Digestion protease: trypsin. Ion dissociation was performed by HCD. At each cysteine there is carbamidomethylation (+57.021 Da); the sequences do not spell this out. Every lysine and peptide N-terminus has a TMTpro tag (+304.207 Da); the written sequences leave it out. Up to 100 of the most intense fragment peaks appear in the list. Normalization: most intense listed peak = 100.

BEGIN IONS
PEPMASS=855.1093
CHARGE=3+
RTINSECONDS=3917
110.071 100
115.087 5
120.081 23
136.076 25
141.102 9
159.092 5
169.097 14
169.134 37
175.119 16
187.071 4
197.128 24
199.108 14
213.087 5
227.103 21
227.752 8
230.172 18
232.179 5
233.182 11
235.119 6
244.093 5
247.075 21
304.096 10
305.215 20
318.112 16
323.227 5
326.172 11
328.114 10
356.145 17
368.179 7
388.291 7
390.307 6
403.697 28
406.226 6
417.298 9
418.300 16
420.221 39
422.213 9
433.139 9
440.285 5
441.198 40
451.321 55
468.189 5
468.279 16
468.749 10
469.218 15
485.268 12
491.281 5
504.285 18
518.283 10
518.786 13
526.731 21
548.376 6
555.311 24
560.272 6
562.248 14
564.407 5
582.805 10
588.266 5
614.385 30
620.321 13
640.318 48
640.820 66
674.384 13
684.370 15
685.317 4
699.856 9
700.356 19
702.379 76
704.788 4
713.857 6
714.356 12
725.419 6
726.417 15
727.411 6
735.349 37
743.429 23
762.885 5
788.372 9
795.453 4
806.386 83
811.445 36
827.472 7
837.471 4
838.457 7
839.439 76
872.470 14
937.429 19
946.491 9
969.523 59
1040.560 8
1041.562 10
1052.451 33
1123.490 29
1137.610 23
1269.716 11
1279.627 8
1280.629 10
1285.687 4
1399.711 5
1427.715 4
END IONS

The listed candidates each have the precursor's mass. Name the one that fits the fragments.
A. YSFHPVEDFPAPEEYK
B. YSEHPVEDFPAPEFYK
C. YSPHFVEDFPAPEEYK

Chosen: A (YSFHPVEDFPAPEEYK).

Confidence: 99%
Annotated peaks: 110.07 imm H; 702.38 b3; 839.44 b4; 640.82 b8++ isotope; 969.52 y5; 451.32 y1; 640.32 b8++; 441.20 internal PVED; 420.22 b4++; 169.13 internal PV-CO; 811.45 a4; 614.39 y2; 136.08 imm Y; 197.13 internal PV; 555.31 b2; 120.08 imm F; 743.43 y3; 1137.61 y7; 227.10 internal PE; 305.22 intact tag; 700.36 y9++; 356.15 internal PEE; 468.28 b1; 469.22 internal SFHP; 684.37 b3-H2O; 199.11 internal PE-CO; 169.10 internal PA; 872.47 y4; 674.38 a3; 485.27 y5++; 326.17 internal PVE; 1280.63 b8 isotope; 582.81 b7++; 1041.56 y6 isotope; 468.75 b5++; 518.28 b6++; 141.10 internal PA-CO; 1040.56 y6; 1279.63 b8; 235.12 internal HP; 713.86 b9++; 725.42 y3-H2O; 440.29 a1; 1399.71 y9; 588.27 internal PVEDF; 685.32 internal PVEDFP